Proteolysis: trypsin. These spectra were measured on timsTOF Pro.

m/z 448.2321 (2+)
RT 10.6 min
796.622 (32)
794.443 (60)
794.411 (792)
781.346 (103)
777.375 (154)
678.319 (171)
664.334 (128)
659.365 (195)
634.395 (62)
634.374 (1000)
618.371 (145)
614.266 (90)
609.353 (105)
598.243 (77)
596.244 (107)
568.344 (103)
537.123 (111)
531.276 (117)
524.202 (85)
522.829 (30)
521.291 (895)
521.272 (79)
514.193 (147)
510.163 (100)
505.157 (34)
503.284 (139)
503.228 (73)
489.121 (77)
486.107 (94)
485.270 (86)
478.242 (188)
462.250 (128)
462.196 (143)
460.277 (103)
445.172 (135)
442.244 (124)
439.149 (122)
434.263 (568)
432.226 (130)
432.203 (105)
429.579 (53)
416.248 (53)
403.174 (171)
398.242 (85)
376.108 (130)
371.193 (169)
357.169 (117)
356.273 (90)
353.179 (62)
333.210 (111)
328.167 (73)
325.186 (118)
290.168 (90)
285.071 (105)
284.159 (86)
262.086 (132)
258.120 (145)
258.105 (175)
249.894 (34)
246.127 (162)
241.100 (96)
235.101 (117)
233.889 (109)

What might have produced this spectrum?
TC(cam)LSTSVK, probability 0.98

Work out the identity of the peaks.
y(3)	333.210
y(4)	434.263
y(5)	521.291
y(6)	634.374
y(7)	794.411
b(2)	262.086
b(4)	462.196
y(4)-H2O	416.248
y(5)-H2O	503.284
y(7)-NH3	777.375

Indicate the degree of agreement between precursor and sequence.
With a calculated m/z of 448.2313, the error comes to +1.8 ppm.

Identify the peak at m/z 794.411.
m/z 794.411 corresponds to y(7), i.e. the last 7 residues (CLSTSVK), charge 1+.

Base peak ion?
For m/z 634.374, the assignment is y(6): the last 6 residues (LSTSVK), charge 1+.